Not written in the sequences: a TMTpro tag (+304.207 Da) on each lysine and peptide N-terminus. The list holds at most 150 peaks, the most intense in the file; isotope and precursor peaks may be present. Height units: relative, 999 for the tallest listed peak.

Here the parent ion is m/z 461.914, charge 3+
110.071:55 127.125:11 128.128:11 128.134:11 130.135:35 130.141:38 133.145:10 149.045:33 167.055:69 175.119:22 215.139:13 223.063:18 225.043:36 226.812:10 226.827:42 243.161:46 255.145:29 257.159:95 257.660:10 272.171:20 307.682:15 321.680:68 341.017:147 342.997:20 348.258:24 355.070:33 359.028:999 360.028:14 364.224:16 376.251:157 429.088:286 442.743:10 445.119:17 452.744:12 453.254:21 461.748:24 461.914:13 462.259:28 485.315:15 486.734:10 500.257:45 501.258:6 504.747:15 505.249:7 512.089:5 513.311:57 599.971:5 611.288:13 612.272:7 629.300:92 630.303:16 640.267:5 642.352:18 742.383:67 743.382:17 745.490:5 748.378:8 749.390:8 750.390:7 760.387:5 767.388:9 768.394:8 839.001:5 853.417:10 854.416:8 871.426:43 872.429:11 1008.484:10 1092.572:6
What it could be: {"AHQ[Deamidated]IENNPR": 0.99}
Formula: C52[13C]7H95N17[15N]2O19
Calculated mass: 1382.7227 Da
Intensity explained: 35%
Backbone bonds with an ion: 7 of 8
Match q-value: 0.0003
Measured neutral mass: 1382.720 Da
Peak annotations:
- imm H, 110.071
- tag reporter, 127.125
- tag reporter, 128.128
- tag reporter, 128.134
- tag reporter, 130.135
- tag reporter, 130.141
- tag reporter, 133.145
- y1, 175.119
- y2-NH3, 255.145
- b2(2+), 257.159
- b2(2+) isotope, 257.660
- y2, 272.171
- b3(2+), 321.680
- a1, 348.258
- b1, 376.251
- b5(2+), 442.743
- precursor(3+), 461.914
- a2, 485.315
- y4, 500.257
- y4 isotope, 501.258
- y8(2+), 504.747
- y8(2+) isotope, 505.249
- b2, 513.311
- y5-H2O, 611.288
- y5-NH3, 612.272
- y5, 629.300
- y5 isotope, 630.303
- b3, 642.352
- y6, 742.383
- y6 isotope, 743.382
- y7-H2O, 853.417
- y7-H2O isotope, 854.416
- y7, 871.426
- y7 isotope, 872.429
- y8, 1008.484

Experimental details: Enzyme: trypsin. MS instrument: Orbitrap Fusion Lumos.